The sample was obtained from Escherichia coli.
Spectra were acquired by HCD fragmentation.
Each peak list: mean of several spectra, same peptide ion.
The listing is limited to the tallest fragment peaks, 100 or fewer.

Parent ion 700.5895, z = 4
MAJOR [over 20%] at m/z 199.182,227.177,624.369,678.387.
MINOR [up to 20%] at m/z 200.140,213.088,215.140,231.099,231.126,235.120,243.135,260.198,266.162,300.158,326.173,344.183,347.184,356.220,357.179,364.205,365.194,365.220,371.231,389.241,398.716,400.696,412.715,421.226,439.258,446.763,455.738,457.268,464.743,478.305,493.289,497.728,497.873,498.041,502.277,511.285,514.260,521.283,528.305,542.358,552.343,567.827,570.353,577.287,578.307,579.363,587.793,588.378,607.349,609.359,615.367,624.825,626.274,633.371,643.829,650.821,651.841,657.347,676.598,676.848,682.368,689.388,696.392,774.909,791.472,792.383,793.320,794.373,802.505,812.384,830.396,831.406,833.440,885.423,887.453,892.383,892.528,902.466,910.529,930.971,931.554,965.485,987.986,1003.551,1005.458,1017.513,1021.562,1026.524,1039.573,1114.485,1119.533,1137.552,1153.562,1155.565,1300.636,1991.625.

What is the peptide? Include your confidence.
1. KHNLPHNSLNFVFHGGS[Phospho]GSTAQEIK, 90%
2. KHNLPHNSLNFVFHGGSGS[Phospho]TAQEIK, 10%
The doubt is over which residue is modified.

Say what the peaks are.
260.198: y2; 651.841: b11++; 421.226: b7++; 364.205: b6++; 833.440: y8; 930.971: y18-H3PO4++; 887.453: y17-H3PO4++; 578.307: b10++; 577.287: y12-H3PO4++; 493.289: b4; 626.274: y12++; 1153.562: y12-H3PO4; 266.162: b2; 774.909: b13++; 464.743: b8++; 1300.636: y13-H3PO4; 371.231: y3-H2O; 689.388: y6; 412.715: b7-NH3++; 389.241: y3; 521.283: b9++; 650.821: y13-H3PO4++; 455.738: b8-H2O++; 987.986: y19-H3PO4++; 902.466: y9-H3PO4; 1114.485: y11

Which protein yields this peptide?
Fructose-bisphosphate aldolase class 2 (fbaA, P0AB71), residues 252 to 276.

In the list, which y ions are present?
y2, y3, y6, y8, y11 and y12.

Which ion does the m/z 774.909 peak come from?
The signal at m/z 774.909 is annotated b13++: the first 13 residues (KHNLPHNSLNFVF), charge 2+.

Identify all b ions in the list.
b2, b4, b6, b7, b8, b9, b10, b11 and b13.